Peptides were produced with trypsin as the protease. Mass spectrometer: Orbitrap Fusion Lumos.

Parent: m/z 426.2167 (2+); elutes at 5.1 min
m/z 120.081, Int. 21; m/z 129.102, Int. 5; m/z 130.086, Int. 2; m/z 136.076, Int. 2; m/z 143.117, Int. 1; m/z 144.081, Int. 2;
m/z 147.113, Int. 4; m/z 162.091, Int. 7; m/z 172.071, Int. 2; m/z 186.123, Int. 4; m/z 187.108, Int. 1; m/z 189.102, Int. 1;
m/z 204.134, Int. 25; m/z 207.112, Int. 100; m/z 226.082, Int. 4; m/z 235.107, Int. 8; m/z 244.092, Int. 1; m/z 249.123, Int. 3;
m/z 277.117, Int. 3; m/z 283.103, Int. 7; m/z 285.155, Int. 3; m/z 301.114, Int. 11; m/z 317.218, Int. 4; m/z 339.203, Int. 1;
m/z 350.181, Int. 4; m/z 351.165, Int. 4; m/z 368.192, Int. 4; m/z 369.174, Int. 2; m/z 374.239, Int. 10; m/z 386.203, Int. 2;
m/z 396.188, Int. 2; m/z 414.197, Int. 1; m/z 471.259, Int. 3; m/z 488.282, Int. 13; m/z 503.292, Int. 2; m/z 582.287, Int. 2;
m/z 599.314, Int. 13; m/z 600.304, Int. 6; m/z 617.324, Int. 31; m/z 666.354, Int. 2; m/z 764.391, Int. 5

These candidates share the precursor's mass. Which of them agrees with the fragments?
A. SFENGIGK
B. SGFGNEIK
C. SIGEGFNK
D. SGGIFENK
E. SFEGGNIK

A, which is SFENGIGK.

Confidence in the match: 99%
Ions assigned:
207.112	a2
617.324	y6
204.134	y2
120.081	imm(F)
488.282	y5
599.314	y6-H2O
301.114	int. ENG
374.239	y4
235.107	b2
283.103	int. ENG-H2O
600.304	y6-NH3
129.102	y1-H2O
764.391	y7
186.123	y2-H2O
317.218	y3
147.113	y1
226.082	int. EN-H2O
249.123	int. FE-CO
285.155	int. NGI
471.259	y5-NH3
277.117	int. FE
172.071	int. NG
130.086	y1-NH3
244.092	int. EN
414.197	int. ENGI
187.108	y2-NH3